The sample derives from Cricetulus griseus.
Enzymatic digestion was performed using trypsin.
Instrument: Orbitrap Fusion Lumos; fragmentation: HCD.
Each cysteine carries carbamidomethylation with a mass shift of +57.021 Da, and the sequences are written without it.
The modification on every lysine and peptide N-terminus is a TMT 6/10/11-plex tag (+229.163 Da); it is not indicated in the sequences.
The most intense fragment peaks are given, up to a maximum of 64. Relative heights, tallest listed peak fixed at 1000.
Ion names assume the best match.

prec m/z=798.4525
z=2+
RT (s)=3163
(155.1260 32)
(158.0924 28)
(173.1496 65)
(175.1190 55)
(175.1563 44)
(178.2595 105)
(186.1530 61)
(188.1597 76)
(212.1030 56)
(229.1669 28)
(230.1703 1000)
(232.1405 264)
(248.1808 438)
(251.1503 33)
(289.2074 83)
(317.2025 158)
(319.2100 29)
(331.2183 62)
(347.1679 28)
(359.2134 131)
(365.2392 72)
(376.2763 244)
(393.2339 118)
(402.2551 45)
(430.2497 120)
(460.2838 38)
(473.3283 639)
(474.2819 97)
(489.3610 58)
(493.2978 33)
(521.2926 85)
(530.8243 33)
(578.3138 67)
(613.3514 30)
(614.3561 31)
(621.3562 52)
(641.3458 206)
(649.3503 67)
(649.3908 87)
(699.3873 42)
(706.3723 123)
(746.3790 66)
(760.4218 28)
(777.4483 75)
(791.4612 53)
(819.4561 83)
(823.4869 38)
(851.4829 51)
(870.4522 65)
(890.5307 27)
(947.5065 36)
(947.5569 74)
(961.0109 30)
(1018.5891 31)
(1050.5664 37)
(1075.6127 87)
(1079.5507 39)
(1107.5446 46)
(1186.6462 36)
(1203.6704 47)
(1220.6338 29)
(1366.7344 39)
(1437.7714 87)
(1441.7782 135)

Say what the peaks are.
230.17 = cleaved tag, 365.24 = a1, 376.28 = y1, 393.23 = b1, 474.28 = y6++, 489.36 = y2, 493.30 = a2, 521.29 = b2, 578.31 = b3, 621.36 = a4, 649.35 = b4, 649.39 = y3, 706.37 = b5, 760.42 = y4-NH3, 777.45 = y4, 791.46 = a6, 819.46 = b6, 890.53 = y5, 947.51 = b7, 947.56 = y6, 1018.59 = y7, 1075.61 = y8, 1079.55 = a8, 1107.54 = b8, 1186.65 = y9-NH3, 1203.67 = y9, 1220.63 = b9

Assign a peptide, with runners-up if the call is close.
YQGAGLQCLK
Assignment confidence: high, 99%

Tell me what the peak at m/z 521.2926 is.
m/z 521.2926: b2, the first 2 residues (YQ), charge 1+.

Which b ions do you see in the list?
b1, b2, b3, b4, b5, b6, b7, b8 and b9.